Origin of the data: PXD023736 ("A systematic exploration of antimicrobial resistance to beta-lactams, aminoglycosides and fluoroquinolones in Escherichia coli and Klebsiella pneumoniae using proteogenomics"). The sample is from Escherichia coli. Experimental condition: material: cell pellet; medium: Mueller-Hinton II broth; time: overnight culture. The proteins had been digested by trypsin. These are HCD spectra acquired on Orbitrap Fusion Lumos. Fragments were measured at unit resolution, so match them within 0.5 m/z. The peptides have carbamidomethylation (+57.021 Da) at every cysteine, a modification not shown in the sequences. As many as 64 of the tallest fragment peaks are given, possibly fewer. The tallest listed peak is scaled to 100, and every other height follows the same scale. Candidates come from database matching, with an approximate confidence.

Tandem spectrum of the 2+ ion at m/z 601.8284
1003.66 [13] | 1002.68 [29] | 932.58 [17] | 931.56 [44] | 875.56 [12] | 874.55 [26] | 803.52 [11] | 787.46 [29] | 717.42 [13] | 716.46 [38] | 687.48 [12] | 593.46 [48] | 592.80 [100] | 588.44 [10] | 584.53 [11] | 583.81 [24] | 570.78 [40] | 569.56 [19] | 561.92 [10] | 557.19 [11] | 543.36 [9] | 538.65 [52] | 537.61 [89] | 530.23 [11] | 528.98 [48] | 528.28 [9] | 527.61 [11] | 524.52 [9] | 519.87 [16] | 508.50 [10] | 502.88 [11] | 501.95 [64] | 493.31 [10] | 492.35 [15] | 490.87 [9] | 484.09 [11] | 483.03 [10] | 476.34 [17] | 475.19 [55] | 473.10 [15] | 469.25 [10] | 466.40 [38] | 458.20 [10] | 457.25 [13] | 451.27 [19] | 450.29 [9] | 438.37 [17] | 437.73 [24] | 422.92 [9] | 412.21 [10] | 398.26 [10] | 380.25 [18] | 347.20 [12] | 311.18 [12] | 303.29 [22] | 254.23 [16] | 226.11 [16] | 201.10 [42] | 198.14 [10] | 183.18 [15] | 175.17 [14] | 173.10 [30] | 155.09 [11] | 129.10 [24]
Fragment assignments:
y2 303.29
y4 475.19
y6 716.46
y7 787.46
y8 874.55
y9 931.56
y9^2+ 466.40
y10 1002.68
y10^2+ 501.95
y11^2+ 537.61
b2 201.10
b11^2+ 528.98
y1-18 129.10
b2-18 183.18
b3-18 254.23
b4-18 311.18
b5-18 398.26
b6-18 469.25
a2 173.10
y4-18 or y9-18^2+ 457.25
precursor-18^2+ 592.80
y4 isotope 476.34
y6 isotope 717.42
y8 isotope 875.56
y9 isotope 932.58
y10 isotope 1003.66
First choice: EAAGSALKGDRK
Assignment confidence: 0.99
Other contenders: none in contention
Mods: none
Monoisotopic mass: 1201.6415 Da
Matched intensity: 59%
Cleavages seen: 9 of 11
Protein match: Delta-aminolevulinic acid dehydratase (hemB, P0ACB2)
Protein positions: 206-217